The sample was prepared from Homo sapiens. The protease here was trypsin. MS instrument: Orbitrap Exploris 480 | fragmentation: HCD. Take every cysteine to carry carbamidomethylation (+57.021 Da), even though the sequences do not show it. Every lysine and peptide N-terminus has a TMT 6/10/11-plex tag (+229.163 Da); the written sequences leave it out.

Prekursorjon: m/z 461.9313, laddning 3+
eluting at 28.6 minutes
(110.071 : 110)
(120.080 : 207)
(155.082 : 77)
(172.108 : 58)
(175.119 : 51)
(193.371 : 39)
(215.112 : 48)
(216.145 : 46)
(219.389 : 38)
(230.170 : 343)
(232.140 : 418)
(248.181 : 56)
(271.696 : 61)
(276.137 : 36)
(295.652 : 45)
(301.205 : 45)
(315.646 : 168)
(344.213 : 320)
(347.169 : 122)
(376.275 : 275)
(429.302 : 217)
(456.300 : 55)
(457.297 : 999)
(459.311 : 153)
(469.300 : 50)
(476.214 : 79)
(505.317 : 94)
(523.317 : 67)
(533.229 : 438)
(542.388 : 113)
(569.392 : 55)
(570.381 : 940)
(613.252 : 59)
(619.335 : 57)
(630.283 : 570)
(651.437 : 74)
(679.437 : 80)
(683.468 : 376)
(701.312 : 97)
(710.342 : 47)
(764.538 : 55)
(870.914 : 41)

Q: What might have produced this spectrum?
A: NLILAPGEDGR
Certainty: very strong, 99%

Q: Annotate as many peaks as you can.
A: 155.082 [int PG], 175.119 [y1], 215.112 [y2-NH3], 230.170 [intact tag], 232.140 [y2], 315.646 [y6^2], 344.213 [b1], 347.169 [y3], 429.302 [a2], 457.297 [b2], 476.214 [y4], 533.229 [y5], 542.388 [a3], 570.381 [b3], 613.252 [y6-NH3], 630.283 [y6], 683.468 [b4], 701.312 [y7]

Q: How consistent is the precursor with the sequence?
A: The calculated value is m/z 461.9313, and the resulting error is 0.0 ppm.